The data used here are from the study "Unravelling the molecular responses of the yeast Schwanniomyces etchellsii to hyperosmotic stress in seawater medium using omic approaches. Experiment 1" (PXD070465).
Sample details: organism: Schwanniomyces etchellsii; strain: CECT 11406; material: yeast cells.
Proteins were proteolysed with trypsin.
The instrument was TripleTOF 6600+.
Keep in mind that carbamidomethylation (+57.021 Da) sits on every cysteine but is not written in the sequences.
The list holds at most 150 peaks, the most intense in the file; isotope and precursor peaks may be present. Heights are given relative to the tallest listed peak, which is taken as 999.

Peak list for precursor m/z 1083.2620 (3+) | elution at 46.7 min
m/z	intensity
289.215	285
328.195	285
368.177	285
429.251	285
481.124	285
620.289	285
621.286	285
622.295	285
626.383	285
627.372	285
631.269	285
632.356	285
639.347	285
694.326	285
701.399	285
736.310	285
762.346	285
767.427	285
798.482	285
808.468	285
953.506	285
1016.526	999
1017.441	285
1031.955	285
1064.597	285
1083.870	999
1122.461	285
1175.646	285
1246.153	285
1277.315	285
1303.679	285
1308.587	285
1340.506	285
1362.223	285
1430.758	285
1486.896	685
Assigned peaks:
701.40 → y6
1430.76 → y13
1362.22 → y24^2
626.38 → b6
ID: ALNIITQLSQLKYPFSATEISDLVQGLER
Certainty: 60%
Other contenders: anything else 40%
Observed mass: 3246.764 Da